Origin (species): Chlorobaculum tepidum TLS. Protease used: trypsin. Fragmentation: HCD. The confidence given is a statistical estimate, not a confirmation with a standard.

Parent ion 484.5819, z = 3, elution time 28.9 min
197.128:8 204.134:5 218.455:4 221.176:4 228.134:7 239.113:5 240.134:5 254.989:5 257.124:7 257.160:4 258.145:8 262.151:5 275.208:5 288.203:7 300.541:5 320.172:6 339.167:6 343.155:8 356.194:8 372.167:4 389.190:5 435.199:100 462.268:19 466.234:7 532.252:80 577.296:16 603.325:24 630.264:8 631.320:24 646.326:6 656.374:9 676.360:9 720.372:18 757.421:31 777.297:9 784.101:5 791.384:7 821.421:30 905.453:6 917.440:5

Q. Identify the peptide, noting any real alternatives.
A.
- RYDPVTGQM(+15.99)LQK 99%

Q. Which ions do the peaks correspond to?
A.
- 197.128: int. PV
- 257.160: y2-H2O
- 258.145: y2-NH3
- 320.172: b2
- 435.199: b3
- 532.252: b4
- 603.325: a5
- 631.320: b5
- 646.326: y5-NH3
- 656.374: y6-CH4SO
- 720.372: y6
- 757.421: y7-CH4SO
- 821.421: y7
- 917.440: b8